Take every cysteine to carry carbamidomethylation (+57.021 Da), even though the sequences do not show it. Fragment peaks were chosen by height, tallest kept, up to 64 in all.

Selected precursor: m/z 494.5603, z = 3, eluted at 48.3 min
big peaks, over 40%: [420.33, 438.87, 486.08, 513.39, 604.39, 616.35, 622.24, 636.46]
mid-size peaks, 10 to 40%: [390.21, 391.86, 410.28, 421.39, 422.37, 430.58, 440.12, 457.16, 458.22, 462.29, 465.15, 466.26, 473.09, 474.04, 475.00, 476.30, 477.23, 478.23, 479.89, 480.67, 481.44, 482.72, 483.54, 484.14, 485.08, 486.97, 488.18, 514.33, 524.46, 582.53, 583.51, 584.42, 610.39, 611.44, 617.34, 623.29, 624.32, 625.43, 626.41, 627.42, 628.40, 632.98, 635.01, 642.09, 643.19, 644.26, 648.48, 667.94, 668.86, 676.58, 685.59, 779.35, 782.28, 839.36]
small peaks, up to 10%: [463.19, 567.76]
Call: LNTGAWGCCPFAK (confidence 99%)
PTMs: only the fixed ones
Molecular formula: C65H96N18O18S2
Organism: Mus musculus
Measured neutral mass: 1480.659 Da
Order not shown by the fragments: L1-A5, P10-K13
Assignments:
y4: 462.29
y5: 622.24
y6: 782.28
y6++: 391.86
y7: 839.36
y7++: 420.33
y8++: 513.39
b5: 457.16
b6: 643.19
y4 isotope: 463.19
y5 isotope: 623.29
b6 isotope: 644.26

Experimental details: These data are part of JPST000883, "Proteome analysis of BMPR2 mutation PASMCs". The biological material was derived from Mus musculus. Proteomic LC-MS/MS on an Orbitrap Fusion with CID fragmentation. Sample details: material: pulmonary artery smooth muscle cells; genotype: BMPR2 mutant, PERK conditional knockout; treatment: hypoxia. Protease used: trypsin. The experiment used Orbitrap Fusion ETD as its mass spectrometer. Fragment tolerance: 0.5 m/z.